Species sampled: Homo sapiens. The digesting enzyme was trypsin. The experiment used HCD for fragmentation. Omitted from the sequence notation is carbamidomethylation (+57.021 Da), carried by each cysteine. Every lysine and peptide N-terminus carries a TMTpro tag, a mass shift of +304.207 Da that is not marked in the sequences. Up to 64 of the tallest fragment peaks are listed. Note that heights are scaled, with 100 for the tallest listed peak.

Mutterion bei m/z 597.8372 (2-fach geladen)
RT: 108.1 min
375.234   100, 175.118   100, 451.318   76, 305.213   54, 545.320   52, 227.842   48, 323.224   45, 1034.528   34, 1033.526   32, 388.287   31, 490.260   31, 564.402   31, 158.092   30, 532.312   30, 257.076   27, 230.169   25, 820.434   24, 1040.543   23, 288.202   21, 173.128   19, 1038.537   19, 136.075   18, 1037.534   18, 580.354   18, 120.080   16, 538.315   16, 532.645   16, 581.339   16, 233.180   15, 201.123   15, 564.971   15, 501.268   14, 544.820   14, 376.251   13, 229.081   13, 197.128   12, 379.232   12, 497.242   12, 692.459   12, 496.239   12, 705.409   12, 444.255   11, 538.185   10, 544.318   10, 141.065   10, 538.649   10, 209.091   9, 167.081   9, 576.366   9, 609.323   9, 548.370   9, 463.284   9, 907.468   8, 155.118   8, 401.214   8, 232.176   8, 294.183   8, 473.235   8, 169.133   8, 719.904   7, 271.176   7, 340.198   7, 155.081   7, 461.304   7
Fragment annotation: 375.234 is y3; 175.118 is y1; 305.213 is whole tag; 490.260 is y4; 158.092 is y1-NH3; 820.434 is b5; 288.202 is y2; 376.251 is b1; 705.409 is b4; 576.366 is b3; 548.370 is a3; 463.284 is b2; 907.468 is b6; 473.235 is y4-NH3; 271.176 is y2-NH3
Best hit: ASLEN(+0.98)SLR (high, 99%)
Molecular formula: C44[13C]7H88N12[15N]2O18
Calculated mass: 1193.6577 Da
Mass error: +1.8 ppm
Matched intensity: 32%
Taxon: Homo sapiens
Neutral mass: 1193.660 Da
Stretches of unproven order: none